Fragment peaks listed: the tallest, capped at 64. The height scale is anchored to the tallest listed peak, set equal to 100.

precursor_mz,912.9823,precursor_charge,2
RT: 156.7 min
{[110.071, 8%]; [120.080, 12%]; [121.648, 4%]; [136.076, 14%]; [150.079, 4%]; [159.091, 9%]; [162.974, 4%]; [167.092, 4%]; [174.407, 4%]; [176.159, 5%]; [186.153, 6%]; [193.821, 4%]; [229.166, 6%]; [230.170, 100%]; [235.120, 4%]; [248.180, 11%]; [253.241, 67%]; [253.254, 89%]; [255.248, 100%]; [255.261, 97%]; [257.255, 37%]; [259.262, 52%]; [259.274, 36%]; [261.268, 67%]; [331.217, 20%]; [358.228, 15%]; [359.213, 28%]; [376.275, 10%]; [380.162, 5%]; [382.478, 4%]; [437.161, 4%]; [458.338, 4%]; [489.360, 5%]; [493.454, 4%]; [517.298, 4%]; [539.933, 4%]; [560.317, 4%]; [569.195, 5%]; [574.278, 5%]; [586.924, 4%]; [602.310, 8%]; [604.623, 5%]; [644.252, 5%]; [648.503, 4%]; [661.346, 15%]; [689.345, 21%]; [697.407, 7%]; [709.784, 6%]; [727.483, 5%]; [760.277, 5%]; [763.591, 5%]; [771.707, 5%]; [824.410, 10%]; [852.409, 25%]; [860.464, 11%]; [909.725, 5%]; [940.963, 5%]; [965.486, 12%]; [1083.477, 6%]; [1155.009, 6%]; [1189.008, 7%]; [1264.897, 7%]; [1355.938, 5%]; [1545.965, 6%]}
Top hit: (+229.16)-EWGSYLYSFSK(+229.16) [0.99]
PTMs: a TMT 6/10/11-plex tag on the N-terminus and a TMT 6/10/11-plex tag on K11
Chemical formula: C82[13C]8H127N15[15N]2O23
Precursor mass error: +0.0 ppm
Backbone bonds with an ion: 7 of 10
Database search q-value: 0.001
Neutral mass: 1823.950 Da
Order not shown by the fragments: W2-G3, S8-S10
Fragment matches: 120.080 imm F, 136.076 imm Y, 159.091 imm W, 230.170 whole tag, 331.217 a1, 359.213 b1, 376.275 y1, 517.298 a2, 602.310 b3, 661.346 a4, 689.345 b4, 697.407 y4, 824.410 a5, 852.409 b5, 860.464 y5, 965.486 b6

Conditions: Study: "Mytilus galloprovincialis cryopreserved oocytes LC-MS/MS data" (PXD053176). The specimen is from Mytilus galloprovincialis. Experimental condition: material: oocytes; multiplexed conditions: seawater control, DMSO 1.5 M, ethylene glycol 1.5 M, each cryoprotectant with flash freezing or monitored slow freezing; fraction: 7. Protein cleavage by trypsin. MS used: LTQ Orbitrap Elite.